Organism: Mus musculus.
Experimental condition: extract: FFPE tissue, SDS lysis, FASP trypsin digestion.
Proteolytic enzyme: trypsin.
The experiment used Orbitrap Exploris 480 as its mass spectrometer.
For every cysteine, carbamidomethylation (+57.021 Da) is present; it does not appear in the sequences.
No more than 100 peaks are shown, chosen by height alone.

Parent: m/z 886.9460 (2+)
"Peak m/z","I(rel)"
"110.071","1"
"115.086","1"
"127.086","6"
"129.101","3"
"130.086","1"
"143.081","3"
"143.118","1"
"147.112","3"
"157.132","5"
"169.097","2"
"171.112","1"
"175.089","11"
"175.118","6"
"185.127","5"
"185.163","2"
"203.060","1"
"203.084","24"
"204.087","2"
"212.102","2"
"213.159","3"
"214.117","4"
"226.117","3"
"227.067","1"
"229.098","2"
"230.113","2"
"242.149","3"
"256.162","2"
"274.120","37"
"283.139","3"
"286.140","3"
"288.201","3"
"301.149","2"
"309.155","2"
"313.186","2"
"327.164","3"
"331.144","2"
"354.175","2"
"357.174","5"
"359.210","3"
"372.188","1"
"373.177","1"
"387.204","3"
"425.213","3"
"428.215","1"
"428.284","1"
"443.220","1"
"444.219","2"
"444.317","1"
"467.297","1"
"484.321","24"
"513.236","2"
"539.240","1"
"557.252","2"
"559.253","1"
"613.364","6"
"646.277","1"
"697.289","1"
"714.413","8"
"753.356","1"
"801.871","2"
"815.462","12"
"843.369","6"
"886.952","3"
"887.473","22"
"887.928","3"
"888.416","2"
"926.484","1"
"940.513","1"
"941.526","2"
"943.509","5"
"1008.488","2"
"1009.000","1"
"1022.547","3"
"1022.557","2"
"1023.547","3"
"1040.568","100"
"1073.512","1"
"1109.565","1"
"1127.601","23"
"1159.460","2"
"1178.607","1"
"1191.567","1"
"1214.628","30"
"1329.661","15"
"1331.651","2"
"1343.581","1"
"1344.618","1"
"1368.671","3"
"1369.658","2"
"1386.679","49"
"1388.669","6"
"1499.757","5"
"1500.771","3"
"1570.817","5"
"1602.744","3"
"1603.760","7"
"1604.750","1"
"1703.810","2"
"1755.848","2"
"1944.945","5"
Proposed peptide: AMALGDSSPQTTEPVLR
Confidence: confident, 99%
Monoisotopic mass: 1771.8774 Da
Error: -0.0 ppm
Backbone bonds with an ion: 14 of 16
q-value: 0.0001
Protein: Z-DNA-binding protein 1 (Zbp1, Q9QY24)
Protein positions: 377-393
Organism: Mus musculus
Observed mass: 1771.877 Da
Residues the ladder does not order: A1-M2, P14-V15
Peak assignments:
* 143.12 = internal LG-CO
* 157.13 = internal AL-CO
* 171.11 = internal LG
* 175.09 = a2
* 175.12 = y1
* 185.13 = internal AL
* 185.16 = internal VL-CO
* 203.08 = b2
* 204.09 = b2 isotope
* 212.10 = internal QT-H2O
* 213.16 = internal VL
* 226.12 = internal PQ
* 230.11 = internal QT
* 242.15 = internal ALG
* 274.12 = b3
* 286.14 = internal LGD
* 288.20 = y2
* 309.16 = internal PQT-H2O
* 327.16 = internal PQT
* 357.17 = internal ALGD
* 359.21 = a4
* 387.20 = b4
* 428.22 = internal PQTT
* 444.22 = b5
* 467.30 = y4-NH3
* 484.32 = y4
* 557.25 = internal PQTTE
* 559.25 = b6
* 613.36 = y5
* 646.28 = b7
* 714.41 = y6
* 815.46 = y7
* 926.48 = y8-NH3
* 943.51 = y8
* 1022.56 = y9-H2O
* 1023.55 = y9-NH3
* 1040.57 = y9
* 1127.60 = y10
* 1214.63 = y11
* 1329.66 = y12
* 1368.67 = y13-H2O
* 1386.68 = y13
* 1499.76 = y14
* 1500.77 = y14 isotope
* 1570.82 = y15